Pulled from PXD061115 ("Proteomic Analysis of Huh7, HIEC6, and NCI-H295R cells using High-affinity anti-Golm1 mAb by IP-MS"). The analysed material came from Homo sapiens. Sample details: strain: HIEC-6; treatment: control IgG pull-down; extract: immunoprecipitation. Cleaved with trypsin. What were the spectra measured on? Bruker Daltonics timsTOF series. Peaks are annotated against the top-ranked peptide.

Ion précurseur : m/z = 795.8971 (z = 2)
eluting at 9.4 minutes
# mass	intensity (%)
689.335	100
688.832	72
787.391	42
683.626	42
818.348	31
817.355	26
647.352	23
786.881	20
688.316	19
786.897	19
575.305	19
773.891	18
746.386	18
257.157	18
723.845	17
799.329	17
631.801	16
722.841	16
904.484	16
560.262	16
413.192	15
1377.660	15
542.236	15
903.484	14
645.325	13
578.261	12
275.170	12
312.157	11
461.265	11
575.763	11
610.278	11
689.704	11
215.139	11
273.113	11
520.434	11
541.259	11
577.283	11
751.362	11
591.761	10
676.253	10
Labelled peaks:
b2+ 215.14
y2-H2O+ 257.16
y2+ 275.17
y4+ 461.27
b5-H2O+ 542.24
b5+ 560.26
y5+ 575.31
y11++ 645.33
b6+ 688.32
y12++ 688.83
y12++ 13C 689.34
b13++ 722.84
precursor-H2O++ 786.90
precursor-NH3++ 787.39
b7-H2O+ 799.33
b7+ 817.36
y8+ 903.48
y8+ 13C 904.48
Call: TLSEEQEKANSVQK
Estimated probability: 0.99
Modifications: none
Molecular formula: C65H111N19O27
Mass error: -6.3 ppm
Bonds covered: 9 of 13